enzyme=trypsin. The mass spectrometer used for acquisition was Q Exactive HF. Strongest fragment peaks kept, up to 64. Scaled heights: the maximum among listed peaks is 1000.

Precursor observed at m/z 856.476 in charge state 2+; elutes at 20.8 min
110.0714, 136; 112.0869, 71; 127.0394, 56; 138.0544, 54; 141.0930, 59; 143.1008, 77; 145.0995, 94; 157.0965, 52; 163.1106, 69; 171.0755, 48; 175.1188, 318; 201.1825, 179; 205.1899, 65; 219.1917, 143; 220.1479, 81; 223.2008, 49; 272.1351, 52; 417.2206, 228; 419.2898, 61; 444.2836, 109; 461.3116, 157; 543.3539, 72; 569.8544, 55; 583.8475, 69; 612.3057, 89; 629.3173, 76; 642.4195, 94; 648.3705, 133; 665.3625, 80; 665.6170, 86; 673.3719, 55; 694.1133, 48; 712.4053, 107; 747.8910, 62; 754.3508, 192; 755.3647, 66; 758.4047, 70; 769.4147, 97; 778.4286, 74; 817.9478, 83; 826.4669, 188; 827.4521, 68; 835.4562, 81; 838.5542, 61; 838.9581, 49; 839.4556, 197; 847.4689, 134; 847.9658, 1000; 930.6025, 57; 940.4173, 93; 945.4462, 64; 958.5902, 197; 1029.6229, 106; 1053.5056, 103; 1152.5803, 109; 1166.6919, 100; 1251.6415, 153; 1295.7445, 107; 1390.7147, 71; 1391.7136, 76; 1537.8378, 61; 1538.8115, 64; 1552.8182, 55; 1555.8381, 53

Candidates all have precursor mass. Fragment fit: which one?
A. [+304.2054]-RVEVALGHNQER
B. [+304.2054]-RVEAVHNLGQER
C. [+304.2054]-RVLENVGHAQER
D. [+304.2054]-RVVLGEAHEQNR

D ([+304.2054]-RVVLGEAHEQNR). Series b and y, matched ions: 9 for A, 6 for B, 6 for C and 17 for D.

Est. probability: 99%
Peak assignments: immonium H = 110.0714, immonium R-NH3 = 112.0869, y1 = 175.1188, y2-NH3 = 272.1351, y3 = 417.2206, b1 = 461.3116, b2-NH3 = 543.3539, b8^2 = 583.8475, b3-NH3 = 642.4195, b9^2 = 648.3705, b10^2 = 712.4053, y6 = 754.3508, b11^2 = 769.4147, prec-H2O^2 = 847.4689, prec-NH3^2 = 847.9658, a6 = 930.6025, y8 = 940.4173, b6 = 958.5902, b7 = 1029.6229, y9 = 1053.5056, y10 = 1152.5803, b8 = 1166.6919, y11 = 1251.6415, b9 = 1295.7445, b11 = 1537.8378